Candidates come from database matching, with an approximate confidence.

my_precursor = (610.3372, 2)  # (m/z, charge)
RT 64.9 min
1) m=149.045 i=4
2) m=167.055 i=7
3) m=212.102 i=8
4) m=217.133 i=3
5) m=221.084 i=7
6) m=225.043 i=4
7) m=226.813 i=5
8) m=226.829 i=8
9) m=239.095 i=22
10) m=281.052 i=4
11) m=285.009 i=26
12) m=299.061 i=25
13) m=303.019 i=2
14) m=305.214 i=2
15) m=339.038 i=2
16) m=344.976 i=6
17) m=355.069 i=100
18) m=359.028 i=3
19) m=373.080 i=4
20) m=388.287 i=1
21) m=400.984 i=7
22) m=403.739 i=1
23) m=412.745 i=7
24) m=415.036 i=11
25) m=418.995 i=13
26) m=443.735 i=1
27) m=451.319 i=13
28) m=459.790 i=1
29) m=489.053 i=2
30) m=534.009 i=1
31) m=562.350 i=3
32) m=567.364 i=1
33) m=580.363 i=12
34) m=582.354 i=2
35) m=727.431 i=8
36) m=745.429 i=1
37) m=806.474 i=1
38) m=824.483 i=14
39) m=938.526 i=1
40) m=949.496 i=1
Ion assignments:
* 451.319 = y1
* 580.363 = y2
* 727.431 = y3
* 824.483 = y4
* 412.745 = y4(2+)
* 938.526 = y5
* 562.350 = y2-H2O
* 806.474 = y4-H2O
* 403.739 = y4-H2O(2+)
* 305.214 = tag ion
Rank 1: (ac)-AAPNPFEK(tmtpro) (very strong)
Modifications: acetylation on the N-terminus and a TMTpro tag on K8
Chemical formula: C50[13C]7H87N11[15N]2O16
Mass error: +2.4 ppm
Bonds covered: 5 of 7
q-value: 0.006
Protein's organism: Bdellovibrio bacteriovorus
Neutral mass: 1218.660 Da
Order not fixed by the main ion series: A1-P3

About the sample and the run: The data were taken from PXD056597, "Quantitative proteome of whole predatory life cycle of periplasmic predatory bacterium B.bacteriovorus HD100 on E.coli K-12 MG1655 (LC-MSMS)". Biological source: Bdellovibrio bacteriovorus HD100. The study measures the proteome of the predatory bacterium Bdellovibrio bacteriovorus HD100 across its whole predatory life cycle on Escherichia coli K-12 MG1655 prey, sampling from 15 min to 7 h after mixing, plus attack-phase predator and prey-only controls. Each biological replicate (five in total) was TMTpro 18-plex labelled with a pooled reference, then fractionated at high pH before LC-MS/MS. Recorded for this sample: strain: HD100 and K-12 MG1655; material: cell pellet; genotype: wild type; medium: Ca/HEPES buffer. Protease used: trypsin. Spectra from Orbitrap Fusion Lumos.